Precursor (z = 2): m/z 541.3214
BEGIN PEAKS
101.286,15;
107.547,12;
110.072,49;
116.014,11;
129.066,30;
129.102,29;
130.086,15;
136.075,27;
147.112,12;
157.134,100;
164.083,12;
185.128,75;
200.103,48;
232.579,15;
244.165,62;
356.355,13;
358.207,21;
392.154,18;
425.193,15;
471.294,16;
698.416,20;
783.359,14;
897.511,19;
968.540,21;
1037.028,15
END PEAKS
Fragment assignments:
147.11,y1+ +K
244.17,y2+ +P
358.21,y3+ +N
471.29,y4+ +L
698.42,y6+ +NI
897.51,y8+ +AQ
968.54,y9+ +A
185.13,b2+ +LA
129.10,y1-H2O+
130.09,y1-NH3+
157.13,a2+
200.10,int. AQ
Proposed sequence: LAAQNILNPK
Probability: 99%
Close rivals: n/a
Mods: none
Calculated monoisotopic mass: 1080.6291 Da
Mass error: -0.8 ppm
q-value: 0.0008
Protein match: DNA-directed RNA polymerase subunit beta' (rpoC, P37871)
Taxon: Bacillus subtilis
Precursor neutral mass: 1080.628 Da
Termini: one end was not made by the enzyme
Residues the ladder does not order: A3-Q4, N5-I6

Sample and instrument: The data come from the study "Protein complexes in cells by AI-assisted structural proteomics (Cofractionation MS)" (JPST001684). Sample: Bacillus subtilis subsp. subtilis str. 168. Recorded for this sample: strain: 168. The digestion used trypsin. The mass spectrometer used for acquisition was Q Exactive.